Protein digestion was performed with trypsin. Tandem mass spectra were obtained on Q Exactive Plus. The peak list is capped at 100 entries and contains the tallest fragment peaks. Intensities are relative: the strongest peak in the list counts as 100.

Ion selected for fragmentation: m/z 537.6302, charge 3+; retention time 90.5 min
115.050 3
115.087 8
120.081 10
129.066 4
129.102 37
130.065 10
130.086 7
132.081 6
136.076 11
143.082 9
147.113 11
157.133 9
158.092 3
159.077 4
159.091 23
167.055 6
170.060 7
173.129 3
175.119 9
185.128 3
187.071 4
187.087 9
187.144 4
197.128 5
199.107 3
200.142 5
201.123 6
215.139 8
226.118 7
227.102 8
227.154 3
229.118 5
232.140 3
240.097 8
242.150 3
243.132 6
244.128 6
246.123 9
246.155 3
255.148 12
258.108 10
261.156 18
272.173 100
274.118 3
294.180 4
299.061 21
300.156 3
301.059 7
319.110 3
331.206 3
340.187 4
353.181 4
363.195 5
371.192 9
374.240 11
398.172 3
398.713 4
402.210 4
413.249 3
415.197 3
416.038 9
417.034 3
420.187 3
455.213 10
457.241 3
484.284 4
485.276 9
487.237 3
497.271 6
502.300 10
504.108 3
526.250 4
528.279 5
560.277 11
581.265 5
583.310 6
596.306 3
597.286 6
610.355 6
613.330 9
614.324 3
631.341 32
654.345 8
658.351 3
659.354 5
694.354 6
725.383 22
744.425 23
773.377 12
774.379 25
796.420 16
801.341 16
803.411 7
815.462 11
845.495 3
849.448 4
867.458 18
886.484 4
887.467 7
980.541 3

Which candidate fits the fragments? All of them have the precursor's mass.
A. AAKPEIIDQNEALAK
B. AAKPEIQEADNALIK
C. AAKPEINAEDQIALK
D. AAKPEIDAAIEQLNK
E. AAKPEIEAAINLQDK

D, i.e. AAKPEIDAAIEQLNK. Matched ions (b and y): 4 for A, 7 for B, 5 for C, 16 for D and 4 for E.

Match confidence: very high, 99%
Fragment assignments:
mz,ion
115.087,a2
129.102,y1-H2O
130.086,y1-NH3
143.082,b2
147.113,y1
244.128,y2-NH3
258.108,int. DAA
261.156,y2
300.156,int. IDA
340.187,int. PEI
353.181,int. IEQ-H2O
363.195,b7^2
371.192,int. IEQ
374.240,y3
398.713,b8^2
455.213,int. PEID
485.276,y4-NH3
497.271,b5
502.300,y4
526.250,int. PEIDA
597.286,int. PEIDAA
610.355,b6
613.330,y5-H2O
631.341,y5
725.383,b7
744.425,y6
796.420,b8
815.462,y7
849.448,b9-H2O
867.458,b9
980.541,b10